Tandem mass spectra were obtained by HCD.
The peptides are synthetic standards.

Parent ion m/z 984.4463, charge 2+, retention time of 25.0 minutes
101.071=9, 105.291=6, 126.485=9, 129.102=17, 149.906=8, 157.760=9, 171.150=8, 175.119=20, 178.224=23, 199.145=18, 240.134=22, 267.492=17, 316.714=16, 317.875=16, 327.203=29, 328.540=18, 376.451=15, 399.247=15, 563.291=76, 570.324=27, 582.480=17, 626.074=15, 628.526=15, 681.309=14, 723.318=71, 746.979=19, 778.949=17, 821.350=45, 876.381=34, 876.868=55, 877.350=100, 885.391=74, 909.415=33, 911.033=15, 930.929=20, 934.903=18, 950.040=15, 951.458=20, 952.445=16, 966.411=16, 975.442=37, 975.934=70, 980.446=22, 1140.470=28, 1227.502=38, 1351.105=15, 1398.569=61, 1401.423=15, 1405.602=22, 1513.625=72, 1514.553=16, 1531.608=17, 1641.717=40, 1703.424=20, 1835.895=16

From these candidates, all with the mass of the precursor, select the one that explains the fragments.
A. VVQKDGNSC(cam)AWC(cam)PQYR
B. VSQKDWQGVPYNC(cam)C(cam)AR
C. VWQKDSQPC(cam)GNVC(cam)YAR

Which one? A, VVQKDGNSC(cam)AWC(cam)PQYR. Tally of matched b and y ions: 15 for A, 3 for B and 2 for C.

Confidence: very strong
Matched peaks: 101.071 [imm Q], 171.150 [a2], 175.119 [y1], 199.145 [b2], 327.203 [b3], 563.291 [y4], 570.324 [b5], 723.318 [y5], 821.350 [y13²⁺], 876.381 [y14-H2O²⁺], 876.868 [y14-NH3²⁺], 885.391 [y14²⁺], 909.415 [y6], 934.903 [y15²⁺], 975.442 [prec-H2O²⁺], 975.934 [prec-NH3²⁺], 980.446 [y7], 1140.470 [y8], 1227.502 [y9], 1398.569 [y11], 1405.602 [b12]